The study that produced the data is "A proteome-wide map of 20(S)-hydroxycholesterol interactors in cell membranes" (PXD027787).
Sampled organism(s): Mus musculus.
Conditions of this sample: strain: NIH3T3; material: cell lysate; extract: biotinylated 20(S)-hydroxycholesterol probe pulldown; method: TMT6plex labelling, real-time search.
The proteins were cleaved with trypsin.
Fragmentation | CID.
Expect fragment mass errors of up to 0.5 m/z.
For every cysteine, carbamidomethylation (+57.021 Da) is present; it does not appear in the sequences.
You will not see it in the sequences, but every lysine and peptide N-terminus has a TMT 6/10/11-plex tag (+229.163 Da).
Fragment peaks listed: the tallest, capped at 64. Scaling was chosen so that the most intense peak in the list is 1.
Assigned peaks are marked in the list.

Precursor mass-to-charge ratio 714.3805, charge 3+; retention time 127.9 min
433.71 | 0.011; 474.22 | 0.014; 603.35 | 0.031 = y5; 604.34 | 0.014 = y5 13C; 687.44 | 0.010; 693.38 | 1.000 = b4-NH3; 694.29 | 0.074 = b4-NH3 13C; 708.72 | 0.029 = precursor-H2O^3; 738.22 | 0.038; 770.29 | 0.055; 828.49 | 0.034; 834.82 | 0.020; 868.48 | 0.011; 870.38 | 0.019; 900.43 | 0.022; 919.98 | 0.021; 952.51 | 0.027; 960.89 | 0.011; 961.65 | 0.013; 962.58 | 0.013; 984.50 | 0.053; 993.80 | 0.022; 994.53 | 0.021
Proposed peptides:
#1 LFGYRPLVTM(ox)DEAVER: good, 90%
Mods: oxidation on M10; Chemical formula: C93[13C]4H154N23[15N]O28S; Calculated mass: 2140.1190 Da; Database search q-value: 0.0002; From protein: Sterol-4-alpha-carboxylate 3-dehydrogenase, decarboxylating (Nsdhl, Q9R1J0); Position in protein: 335-350; Protein's organism: Mus musculus; Order not shown by the fragments: L1-D11, E12-R16